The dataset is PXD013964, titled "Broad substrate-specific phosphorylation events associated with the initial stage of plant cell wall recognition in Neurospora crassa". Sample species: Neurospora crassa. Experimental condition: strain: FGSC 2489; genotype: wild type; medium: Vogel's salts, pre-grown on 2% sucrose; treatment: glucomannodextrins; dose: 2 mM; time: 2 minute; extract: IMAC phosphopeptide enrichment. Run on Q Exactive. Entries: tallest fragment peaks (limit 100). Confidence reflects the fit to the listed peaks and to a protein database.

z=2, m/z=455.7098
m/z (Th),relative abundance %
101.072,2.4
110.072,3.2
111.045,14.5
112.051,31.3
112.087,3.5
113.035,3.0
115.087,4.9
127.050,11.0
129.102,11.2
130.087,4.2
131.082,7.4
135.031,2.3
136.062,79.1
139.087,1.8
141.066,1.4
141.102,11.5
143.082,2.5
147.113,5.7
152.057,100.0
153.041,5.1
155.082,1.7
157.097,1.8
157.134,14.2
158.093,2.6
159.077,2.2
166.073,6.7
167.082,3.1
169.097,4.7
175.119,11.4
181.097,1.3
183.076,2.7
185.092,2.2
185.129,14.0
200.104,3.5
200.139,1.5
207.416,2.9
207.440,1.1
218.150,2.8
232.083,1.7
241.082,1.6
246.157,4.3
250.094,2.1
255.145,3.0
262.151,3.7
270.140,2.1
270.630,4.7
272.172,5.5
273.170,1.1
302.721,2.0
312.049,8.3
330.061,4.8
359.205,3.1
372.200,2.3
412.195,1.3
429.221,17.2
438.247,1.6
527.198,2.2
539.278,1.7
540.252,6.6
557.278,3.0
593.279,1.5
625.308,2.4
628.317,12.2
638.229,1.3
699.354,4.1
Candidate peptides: {"LAAQGGS[Phospho]AR": 0.99}
Theoretical neutral mass: 909.4069 Da
Precursor error: -2.1 ppm
Share of listed intensity explained: 19%
Cleavages seen: 4 of 8
Residues whose order the peaks leave open: L1-A2, A3-Q4, G5-S7
Marked peaks:
y1	175.119
y2	246.157
y5	527.198
b2	185.129
y1-NH3	158.093
y4-H3PO4	372.200
y5-H3PO4	429.221
y6-H3PO4	557.278
y6-NH3	638.229
y7-H3PO4	628.317
y8-H3PO4	699.354
a2	157.134
immonium Q	101.072
immonium R-NH3	112.087